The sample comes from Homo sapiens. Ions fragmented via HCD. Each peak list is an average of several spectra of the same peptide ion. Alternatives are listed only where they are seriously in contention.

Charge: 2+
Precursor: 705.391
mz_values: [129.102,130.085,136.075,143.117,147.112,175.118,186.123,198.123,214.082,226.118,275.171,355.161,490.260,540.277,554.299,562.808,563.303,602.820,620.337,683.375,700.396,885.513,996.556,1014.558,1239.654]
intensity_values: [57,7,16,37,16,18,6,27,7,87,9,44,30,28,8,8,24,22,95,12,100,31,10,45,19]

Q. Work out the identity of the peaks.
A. y1 147.112, y2 275.171, y4 490.260, y6 700.396, y8 885.513, y9 1014.558, y11 2+ 620.337, y1-H2O 129.102, y1-NH3 130.085, y6-NH3 683.375, y10-H2O 2+ 562.808, a2 143.117, int(GK) 186.123, int(PQ-CO) 198.123, int(PQ) 226.118, int(PQE) 355.161, int(PQEGK) 540.277, int(PITNQ) 554.299

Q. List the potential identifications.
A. AVPQEGKPITNQK, probability 0.99